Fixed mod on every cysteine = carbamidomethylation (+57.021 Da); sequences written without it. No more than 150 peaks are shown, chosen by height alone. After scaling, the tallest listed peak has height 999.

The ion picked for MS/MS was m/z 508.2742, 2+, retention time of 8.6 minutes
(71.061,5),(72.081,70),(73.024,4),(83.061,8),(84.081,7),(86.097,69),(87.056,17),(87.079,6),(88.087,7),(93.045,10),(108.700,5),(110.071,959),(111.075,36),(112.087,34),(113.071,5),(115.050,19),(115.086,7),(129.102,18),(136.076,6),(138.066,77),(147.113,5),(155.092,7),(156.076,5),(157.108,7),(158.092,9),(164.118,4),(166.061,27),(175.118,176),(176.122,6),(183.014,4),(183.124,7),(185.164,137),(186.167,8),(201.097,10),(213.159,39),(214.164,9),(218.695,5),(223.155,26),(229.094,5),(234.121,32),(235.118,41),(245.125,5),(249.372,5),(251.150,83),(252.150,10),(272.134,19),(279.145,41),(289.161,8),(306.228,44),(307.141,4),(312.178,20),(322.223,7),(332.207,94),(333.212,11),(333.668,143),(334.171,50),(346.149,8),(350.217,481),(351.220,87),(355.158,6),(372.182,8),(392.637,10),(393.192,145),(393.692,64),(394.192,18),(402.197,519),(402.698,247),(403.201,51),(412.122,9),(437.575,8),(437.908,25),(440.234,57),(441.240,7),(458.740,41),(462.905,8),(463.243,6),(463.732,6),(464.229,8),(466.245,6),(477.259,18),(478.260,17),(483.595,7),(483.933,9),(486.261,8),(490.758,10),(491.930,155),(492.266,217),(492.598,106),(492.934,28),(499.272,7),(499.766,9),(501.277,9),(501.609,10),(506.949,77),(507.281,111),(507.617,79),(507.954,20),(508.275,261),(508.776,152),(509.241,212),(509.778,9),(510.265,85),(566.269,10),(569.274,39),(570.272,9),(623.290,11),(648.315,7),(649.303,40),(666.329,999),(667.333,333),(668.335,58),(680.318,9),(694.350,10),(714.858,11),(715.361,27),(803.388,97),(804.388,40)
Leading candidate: VLHPEQHR
Probability: 99%
Close rivals: none found
Formula: C44H70N16O12; Calculated monoisotopic mass: 1014.5359 Da; Precursor error: -2.0 ppm; Explained intensity: 76%; Bonds covered: 7 of 7; Protein: DNA (cytosine-5)-methyltransferase 1 (DNMT1, P26358); Residues: 1539-1546; Measured neutral mass: 1014.534 Da; Residues the ladder does not order: none
Identified fragments:
175.118,y1
312.178,y2
440.234,y3
569.274,y4
666.329,y5
333.668,y5++
803.388,y6
402.197,y6++
458.740,y7++
213.159,b2
350.217,b3
157.108,y1-H2O
158.092,y1-NH3
648.315,y5-H2O
649.303,y5-NH3
393.192,y6-H2O++
332.207,b3-H2O
185.164,a2
322.223,a3
499.272,precursor-H2O++
508.275,precursor++
223.155,LH-CO internal
235.118,HP internal
251.150,LH internal
355.158,PEQ internal
72.081,imm V
86.097,imm L/I
110.071,imm H
112.087,imm R-NH3
111.075,imm H isotope
176.122,y1 isotope
186.167,a2 isotope
214.164,b2 isotope
252.150,LH internal isotope
333.212,b3-H2O isotope
334.171,y5++ isotope
351.220,b3 isotope
393.692,y6-H2O++ isotope
394.192,y6-H2O++ 2nd isotope
402.698,y6++ isotope
403.201,y6++ 2nd isotope
441.240,y3 isotope
508.776,precursor++ isotope
570.272,y4 isotope
667.333,y5 isotope
668.335,y5 2nd isotope
804.388,y6 isotope

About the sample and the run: Sample: Homo sapiens. Digestion protease: trypsin. Fragmentation by HCD.